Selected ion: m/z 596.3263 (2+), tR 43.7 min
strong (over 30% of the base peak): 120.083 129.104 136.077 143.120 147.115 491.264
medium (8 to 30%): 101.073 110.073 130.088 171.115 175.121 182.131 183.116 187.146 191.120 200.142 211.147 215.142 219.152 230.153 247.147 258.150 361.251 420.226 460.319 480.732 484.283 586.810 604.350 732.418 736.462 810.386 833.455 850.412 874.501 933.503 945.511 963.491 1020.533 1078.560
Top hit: IGM[Oxidation]DDAIVTIK - 99%
Mods: oxidation on M3
Elemental formula: C51H90N12O18S
Explained intensity: 31%
Backbone bonds with an ion: 6 of 10
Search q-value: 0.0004
Measured neutral mass: 1190.638 Da
Residues whose order the peaks leave open: D4-I7, T9-I10
Fragment ions: 147.12 = y_1; 361.25 = y_3; 460.32 = y_4; 874.50 = y_8; 1078.56 = y_10; 171.12 = b_2; 129.10 = y_1-H2O; 130.09 = y_1-NH3; 143.12 = a_2

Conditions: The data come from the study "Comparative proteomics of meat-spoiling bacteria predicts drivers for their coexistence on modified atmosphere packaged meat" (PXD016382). The sample: material: bacterial cells; medium: meat simulation medium; time: exponential growth phase. Protease: trypsin. Measured on Q Exactive HF-X (HCD).